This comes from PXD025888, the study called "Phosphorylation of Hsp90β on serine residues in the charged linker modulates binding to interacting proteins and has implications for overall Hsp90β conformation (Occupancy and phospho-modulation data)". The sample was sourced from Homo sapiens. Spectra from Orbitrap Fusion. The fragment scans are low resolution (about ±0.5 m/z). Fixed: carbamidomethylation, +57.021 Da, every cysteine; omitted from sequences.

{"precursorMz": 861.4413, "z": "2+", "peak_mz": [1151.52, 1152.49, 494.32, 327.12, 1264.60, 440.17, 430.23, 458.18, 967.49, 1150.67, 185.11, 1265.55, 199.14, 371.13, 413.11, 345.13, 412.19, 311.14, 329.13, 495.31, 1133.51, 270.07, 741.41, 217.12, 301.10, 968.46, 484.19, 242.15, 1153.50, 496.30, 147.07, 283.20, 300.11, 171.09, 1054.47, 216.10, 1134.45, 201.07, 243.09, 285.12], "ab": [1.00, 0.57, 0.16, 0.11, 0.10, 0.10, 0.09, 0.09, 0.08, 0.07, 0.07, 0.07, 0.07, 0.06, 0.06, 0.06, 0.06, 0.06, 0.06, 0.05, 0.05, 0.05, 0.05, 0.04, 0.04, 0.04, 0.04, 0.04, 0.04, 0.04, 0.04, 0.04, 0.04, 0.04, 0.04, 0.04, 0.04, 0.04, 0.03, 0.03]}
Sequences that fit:
#1 ESAGLIPSPELQEWR(+10) (very strong)
Modified residues: a heavy SILAC label on R15
Backbone bonds with an ion: 9 of 14
Protein match: 55 kDa erythrocyte membrane protein (MPP1, Q00013)
Taxon: Homo sapiens
Fragment annotation:
185.11 → y1
199.14 → b2-18
217.12 → b2
270.07 → b3-18
327.12 → b4-18
345.13 → b4
371.13 → y2
430.23 → a5
440.17 → b5-18
458.18 → b5
484.19 → y7(2+)
741.41 → y5
967.49 → y7
968.46 → y7 M+1
1054.47 → y8
1133.51 → y9-18
1151.52 → y9
1152.49 → y9 M+1
1264.60 → y10
1265.55 → y10 M+1